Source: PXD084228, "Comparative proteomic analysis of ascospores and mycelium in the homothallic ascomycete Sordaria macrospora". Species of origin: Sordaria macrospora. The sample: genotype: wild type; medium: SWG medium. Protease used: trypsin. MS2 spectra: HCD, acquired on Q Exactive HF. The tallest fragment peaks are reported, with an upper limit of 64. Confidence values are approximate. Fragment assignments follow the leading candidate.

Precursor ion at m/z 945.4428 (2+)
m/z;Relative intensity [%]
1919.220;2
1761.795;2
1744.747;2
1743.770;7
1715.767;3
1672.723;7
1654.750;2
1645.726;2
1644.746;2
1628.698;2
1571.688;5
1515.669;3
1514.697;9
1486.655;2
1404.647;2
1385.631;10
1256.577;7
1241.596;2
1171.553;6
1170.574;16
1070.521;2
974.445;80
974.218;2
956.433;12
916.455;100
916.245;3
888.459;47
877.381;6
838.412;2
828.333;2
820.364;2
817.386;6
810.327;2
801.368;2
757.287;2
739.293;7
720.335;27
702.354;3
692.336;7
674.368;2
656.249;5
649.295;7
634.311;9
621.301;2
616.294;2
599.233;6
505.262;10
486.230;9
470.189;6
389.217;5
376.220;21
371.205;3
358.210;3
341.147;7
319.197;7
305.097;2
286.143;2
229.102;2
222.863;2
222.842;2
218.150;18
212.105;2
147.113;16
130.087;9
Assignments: y(1)+ 147.113, y(2)+ 218.150, y(3)+ 319.197, y(4)+ 376.220, y(5)+ 505.262, y(6)+ 634.311, y(8)+ 820.364, y(9)+ 877.381, y(10)+ 974.445, y(12)+ 1170.574, y(13)+ 1241.596, y(13)++ 621.301, y(14)+ 1404.647, y(16)++ 838.412, b(3)+ 371.205, b(4)+ 486.230, b(5)+ 649.295, b(6)+ 720.335, b(7)+ 817.386, b(8)+ 916.455, b(10)+ 1070.521, b(12)+ 1256.577, b(13)+ 1385.631, b(14)+ 1514.697, b(15)+ 1571.688, b(16)+ 1672.723, b(17)+ 1743.770, y(1)-NH3+ 130.087, y(4)-H2O+ 358.210, y(6)-H2O+ 616.294, y(10)-H2O+ 956.433, b(16)-H2O+ 1654.750, a(6)+ 692.336, a(8)+ 888.459, a(16)+ 1644.746, internal-PGG 212.105, internal-PGGE 341.147, internal-PGGEE 470.189, internal-PGGEEE 599.233
Best hit: VDRDYAPVPGGEEEGTAK
Est. probability: 0.90
Monoisotopic mass: 1888.8803 Da
Mass error: -4.9 ppm
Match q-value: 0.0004
Source protein: SHSP domain-containing protein (SMACR_05679, A0A8S8ZEY1)
Species: Sordaria macrospora